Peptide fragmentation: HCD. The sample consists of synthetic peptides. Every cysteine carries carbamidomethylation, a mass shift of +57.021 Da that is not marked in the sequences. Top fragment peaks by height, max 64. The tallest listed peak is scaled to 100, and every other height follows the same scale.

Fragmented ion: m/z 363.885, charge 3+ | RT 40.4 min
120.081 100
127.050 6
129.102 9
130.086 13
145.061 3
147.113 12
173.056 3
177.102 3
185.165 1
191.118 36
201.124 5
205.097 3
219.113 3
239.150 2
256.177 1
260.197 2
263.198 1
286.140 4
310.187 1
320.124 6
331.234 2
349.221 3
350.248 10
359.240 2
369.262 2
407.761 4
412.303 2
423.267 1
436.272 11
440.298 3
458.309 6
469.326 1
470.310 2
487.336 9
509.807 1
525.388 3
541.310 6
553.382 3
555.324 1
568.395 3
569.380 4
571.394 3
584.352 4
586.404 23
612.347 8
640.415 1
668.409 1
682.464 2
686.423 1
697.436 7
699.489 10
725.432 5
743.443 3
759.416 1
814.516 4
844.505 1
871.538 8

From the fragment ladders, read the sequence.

Precursor at m/z 363.885 and 3+, hence neutral mass 1088.633 Da.

With water plus a proton (19.018) as the starting point, the y ladder from the C-terminus reads:
y1 147.113: +128.095 = K
y2 260.197: +113.084 = L/I
y3 331.234: +71.037 = A
y4 487.336: +156.102 = R
y5 586.404: +99.068 = V
y6 699.489: +113.085 = L/I
y7 814.516: +115.027 = D
y8 871.538: +57.022 = G
From the last y ion to the intact peptide (MH+): 218.10 = perhaps A + F (order unknown)

The b series goes from the N-terminus, and its starting value is a proton (1.007):
b2 219.113: +218.106 = perhaps A + F (order unknown)
b? 759.416: +540.303 = a stretch that the mass alone does not identify
How far from the last b ion to MH+ minus water? 312.21 = a gap consistent with R + R

What the steps support is [218.106 Da]GDLVRALK; they leave the rest open. L is written for L/I.

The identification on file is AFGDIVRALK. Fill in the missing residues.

Gap 218.106 -> AF (218.106)
The whole peptide comes to 1088.634 Da, against 1088.633 measured.

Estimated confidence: very high
Fragment assignments: 147.113 is y_1, 260.197 is y_2, 331.234 is y_3, 487.336 is y_4, 586.404 is y_5, 699.489 is y_6, 350.248 is y_6++, 814.516 is y_7, 407.761 is y_7++, 871.538 is y_8, 436.272 is y_8++, 509.807 is y_9++, 219.113 is b_2, 759.416 is b_7, 129.102 is y_1-H2O, 130.086 is y_1-NH3, 469.326 is y_4-H2O, 470.310 is y_4-NH3, 569.380 is y_5-NH3, 682.464 is y_6-NH3, 191.118 is a_2, 145.061 is GD-CO internal, 173.056 is GD internal, 177.102 is FG-CO internal, 205.097 is FG internal, 256.177 is VR internal, 286.140 is GDI internal, 320.124 is FGD internal, 369.262 is IVR internal, 440.298 is IVRA internal, 120.081 is Imm-F